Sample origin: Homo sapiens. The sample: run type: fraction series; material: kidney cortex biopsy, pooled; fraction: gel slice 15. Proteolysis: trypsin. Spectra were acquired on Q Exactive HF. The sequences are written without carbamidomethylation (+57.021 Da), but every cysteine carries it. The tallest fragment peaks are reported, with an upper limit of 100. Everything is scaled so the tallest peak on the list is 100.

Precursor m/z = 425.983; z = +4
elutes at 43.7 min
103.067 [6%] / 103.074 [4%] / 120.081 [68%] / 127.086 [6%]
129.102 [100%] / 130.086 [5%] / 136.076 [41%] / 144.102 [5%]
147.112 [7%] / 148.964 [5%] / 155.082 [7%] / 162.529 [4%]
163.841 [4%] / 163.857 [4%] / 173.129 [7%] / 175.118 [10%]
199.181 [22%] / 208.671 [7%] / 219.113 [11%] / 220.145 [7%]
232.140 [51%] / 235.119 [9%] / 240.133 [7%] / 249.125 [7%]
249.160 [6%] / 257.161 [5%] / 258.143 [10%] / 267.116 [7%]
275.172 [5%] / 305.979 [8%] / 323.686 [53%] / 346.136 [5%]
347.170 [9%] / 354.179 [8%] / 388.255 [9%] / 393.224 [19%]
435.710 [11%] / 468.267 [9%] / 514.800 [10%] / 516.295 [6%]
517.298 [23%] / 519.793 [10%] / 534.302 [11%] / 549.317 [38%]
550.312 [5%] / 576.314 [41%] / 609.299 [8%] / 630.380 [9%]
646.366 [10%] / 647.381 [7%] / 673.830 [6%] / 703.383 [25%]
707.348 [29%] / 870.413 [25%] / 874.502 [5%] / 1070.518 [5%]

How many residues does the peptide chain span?
Residues: 14.

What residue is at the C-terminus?
R (arginine).

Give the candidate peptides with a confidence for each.
LIKEFSIYMTKDGR (99%)

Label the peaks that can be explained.
Imm-F: 120.081
y2: 232.140
y5: 576.314
Imm-Y: 136.076
y6: 707.348
y7: 870.413
a2: 199.181
y7++: 435.710
y1: 175.118
y3: 347.170
y6++: 354.179
y10++: 609.299
y11++: 673.830
y9: 1070.518

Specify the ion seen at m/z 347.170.
Peak m/z 347.170 -> y3: the last 3 residues (DGR), charge 1+.

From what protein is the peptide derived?
Aspartate aminotransferase, mitochondrial (GOT2, P00505), residues 394 to 407.

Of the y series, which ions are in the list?
y1, y2, y3, y5, y6, y7, y9, y10 and y11.